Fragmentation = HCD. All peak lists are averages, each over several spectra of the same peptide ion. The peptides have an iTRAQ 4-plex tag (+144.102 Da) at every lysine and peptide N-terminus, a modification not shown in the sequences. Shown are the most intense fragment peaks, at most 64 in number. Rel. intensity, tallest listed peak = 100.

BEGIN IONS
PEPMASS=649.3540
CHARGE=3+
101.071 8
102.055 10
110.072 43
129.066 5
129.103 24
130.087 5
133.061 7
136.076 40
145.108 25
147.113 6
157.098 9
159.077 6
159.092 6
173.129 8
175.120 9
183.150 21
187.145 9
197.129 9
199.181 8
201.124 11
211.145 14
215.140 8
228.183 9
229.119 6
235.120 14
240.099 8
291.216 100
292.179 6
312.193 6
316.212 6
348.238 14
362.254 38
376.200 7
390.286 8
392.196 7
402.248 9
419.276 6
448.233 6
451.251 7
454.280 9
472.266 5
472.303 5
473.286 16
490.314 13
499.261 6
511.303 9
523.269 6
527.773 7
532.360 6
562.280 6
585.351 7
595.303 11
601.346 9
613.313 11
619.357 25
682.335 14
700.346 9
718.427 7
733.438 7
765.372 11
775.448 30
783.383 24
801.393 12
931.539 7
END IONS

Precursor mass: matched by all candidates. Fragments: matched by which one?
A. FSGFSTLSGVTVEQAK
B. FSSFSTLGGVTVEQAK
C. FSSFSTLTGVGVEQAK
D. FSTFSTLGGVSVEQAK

FSSFSTLTGVGVEQAK, listed as C.

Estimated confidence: confident, 99%
Annotated peaks: [(291.216, "y1"), (362.254, "y2"), (490.314, "y3"), (619.357, "y4"), (718.427, "y5"), (775.448, "y6"), (931.539, "y8"), (292.179, "b1"), (613.313, "b4"), (700.346, "b5"), (801.393, "b6"), (472.303, "y3-H2O"), (473.286, "y3-NH3"), (601.346, "y4-H2O"), (448.233, "b3-H2O"), (595.303, "b4-H2O"), (682.335, "b5-H2O"), (783.383, "b6-H2O"), (129.103, "int GV-CO"), (157.098, "int GV"), (159.077, "int TG"), (187.145, "int TL-CO"), (197.129, "int TL-H2O"), (201.124, "int VE-CO"), (215.140, "int TL"), (229.119, "int VE"), (101.071, "imm Q"), (102.055, "imm E"), (145.108, "tag ion")]